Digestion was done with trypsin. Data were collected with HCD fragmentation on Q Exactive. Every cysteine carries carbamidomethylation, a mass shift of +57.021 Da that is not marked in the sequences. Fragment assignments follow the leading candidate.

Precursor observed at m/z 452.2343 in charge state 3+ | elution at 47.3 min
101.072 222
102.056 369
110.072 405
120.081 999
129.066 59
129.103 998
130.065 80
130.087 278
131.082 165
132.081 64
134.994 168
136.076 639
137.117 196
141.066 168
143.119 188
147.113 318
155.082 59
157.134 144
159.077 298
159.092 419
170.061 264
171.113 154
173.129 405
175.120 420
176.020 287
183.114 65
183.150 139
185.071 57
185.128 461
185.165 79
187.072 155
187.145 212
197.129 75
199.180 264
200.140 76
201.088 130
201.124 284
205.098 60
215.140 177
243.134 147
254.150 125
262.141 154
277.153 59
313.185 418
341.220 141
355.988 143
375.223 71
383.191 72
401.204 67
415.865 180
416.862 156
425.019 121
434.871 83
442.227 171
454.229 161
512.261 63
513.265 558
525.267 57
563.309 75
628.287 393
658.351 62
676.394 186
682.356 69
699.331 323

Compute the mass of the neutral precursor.
In daltons, 1353.681, from (m/z − 1.00728) × 3.

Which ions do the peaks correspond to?
513.265 = y4, 185.128 = y1, 313.185 = y2, 628.287 = y5, 102.056 = E immonium, 699.331 = y6, 159.077 = b2, 101.072 = Q immonium, 442.227 = y3, 141.066 = b2-H2O, 131.082 = a2, 454.229 = b5-H2O, 254.150 = b3-H2O, 383.191 = b4-H2O, 401.204 = b4, 525.267 = b6-H2O

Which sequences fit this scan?
ASLEAAIADAEQR[+10.0083]
Probability: 99%

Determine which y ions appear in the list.
y1, y2, y3, y4, y5 and y6.

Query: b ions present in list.
b2 and b4.

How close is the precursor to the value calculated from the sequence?
Theoretical m/z = 452.2327, thus error = +3.5 ppm.

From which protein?
Keratin, type II cytoskeletal 8 (KRT8, P05787, Homo sapiens), residues 329 to 341.